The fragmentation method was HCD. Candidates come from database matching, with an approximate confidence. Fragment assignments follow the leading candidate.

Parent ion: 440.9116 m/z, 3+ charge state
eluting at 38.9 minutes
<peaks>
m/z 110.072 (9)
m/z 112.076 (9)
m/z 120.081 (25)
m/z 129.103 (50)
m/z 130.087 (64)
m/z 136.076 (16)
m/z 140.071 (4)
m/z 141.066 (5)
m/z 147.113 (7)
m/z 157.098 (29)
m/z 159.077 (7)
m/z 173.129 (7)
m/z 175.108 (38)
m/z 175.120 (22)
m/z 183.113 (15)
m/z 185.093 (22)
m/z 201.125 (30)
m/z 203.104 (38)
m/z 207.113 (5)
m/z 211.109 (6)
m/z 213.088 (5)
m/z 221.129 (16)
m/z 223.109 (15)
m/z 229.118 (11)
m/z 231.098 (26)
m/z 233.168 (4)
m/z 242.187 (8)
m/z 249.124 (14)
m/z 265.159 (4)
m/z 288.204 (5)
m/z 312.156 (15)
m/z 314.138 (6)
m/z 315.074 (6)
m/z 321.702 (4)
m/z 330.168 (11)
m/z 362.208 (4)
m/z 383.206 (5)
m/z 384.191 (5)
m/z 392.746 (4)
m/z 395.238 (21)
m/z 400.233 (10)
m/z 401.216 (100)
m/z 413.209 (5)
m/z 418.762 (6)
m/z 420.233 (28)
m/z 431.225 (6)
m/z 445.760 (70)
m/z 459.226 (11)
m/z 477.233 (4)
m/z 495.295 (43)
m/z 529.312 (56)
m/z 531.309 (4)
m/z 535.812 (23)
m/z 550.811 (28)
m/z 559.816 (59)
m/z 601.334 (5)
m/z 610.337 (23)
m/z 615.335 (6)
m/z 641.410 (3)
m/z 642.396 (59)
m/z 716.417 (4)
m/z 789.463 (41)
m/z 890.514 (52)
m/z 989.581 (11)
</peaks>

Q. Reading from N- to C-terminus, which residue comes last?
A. Arginine, R.

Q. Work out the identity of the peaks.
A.
ion	m/z
imm(F)	120.081
internal VT-CO	173.129
a(2)	175.108
y(1)	175.120
internal VT-H2O	183.113
b(2)-H2O	185.093
internal VT	201.125
b(2)	203.104
internal EV-H2O	211.109
internal TE-H2O	213.088
internal TF-CO	221.129
internal EV	229.118
internal TE	231.098
internal LK	242.187
internal TF	249.124
y(4)^2	265.159
internal TEV-H2O	312.156
b(3)-H2O	314.138
y(5)^2	321.702
internal TEV	330.168
internal TFL	362.208
y(3)-H2O	383.206
y(3)-NH3	384.191
y(6)^2	395.238
y(3)	401.216
b(4)-H2O	413.209
y(7)^2	445.760
internal EVTF	477.233
y(8)^2	495.295
y(4)	529.312
y(9)-H2O^2	550.811
y(9)^2	559.816
y(10)-H2O^2	601.334
y(10)^2	610.337
y(5)	642.396
y(6)	789.463
y(7)	890.514
y(8)	989.581

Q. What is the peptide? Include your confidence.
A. TTEVTFLKPQ[+0.9840]R
Conf.: very strong, 99%

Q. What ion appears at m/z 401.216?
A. The peak at m/z 401.216 is assigned to y(3), which represents the last 3 residues (PQR), charge 1+.

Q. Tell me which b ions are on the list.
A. b2.

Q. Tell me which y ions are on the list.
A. y1, y3, y4, y5, y6, y7, y8, y9 and y10.